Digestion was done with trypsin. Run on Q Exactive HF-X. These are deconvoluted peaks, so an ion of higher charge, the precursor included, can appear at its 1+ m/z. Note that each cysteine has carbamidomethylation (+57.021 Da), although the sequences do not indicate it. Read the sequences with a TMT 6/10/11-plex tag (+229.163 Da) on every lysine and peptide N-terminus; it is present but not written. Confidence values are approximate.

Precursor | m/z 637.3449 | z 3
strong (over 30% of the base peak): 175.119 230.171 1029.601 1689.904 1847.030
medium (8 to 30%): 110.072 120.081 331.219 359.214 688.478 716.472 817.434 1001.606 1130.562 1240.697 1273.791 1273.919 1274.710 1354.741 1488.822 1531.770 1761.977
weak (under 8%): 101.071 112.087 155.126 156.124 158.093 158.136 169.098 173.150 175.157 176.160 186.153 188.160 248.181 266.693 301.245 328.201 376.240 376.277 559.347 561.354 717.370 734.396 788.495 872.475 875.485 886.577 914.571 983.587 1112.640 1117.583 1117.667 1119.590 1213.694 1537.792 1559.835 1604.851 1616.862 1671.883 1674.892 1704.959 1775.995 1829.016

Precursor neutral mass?
Multiplying (m/z − 1.00728) by 3 gives a neutral mass of 1909.013 Da.

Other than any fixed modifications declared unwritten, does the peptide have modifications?
Yes, the peptide bears oxidation on M6.

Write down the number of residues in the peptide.
12 residues in total.

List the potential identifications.
EKPTDM[+15.9949]QNFGLR
How sure: very high, 99%

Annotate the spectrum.
y1 175.12; y6 734.40; b1 359.21; b2 716.47; b4 914.57; b5 1029.60; y1-NH3 158.09; y3-NH3 328.20; y6-NH3 717.37; y7-CH4SO 817.43; y10-CH4SO 1130.56; b6-CH4SO 1112.64; b7-CH4SO 1240.70; b8-CH4SO 1354.74; a1 331.22; a2 688.48; a4 886.58; a5 1001.61; Imm-Q 101.07; Imm-R-NH3 112.09; Imm-F 120.08; tag ion 230.17

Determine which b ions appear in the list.
b1, b2, b4 and b5.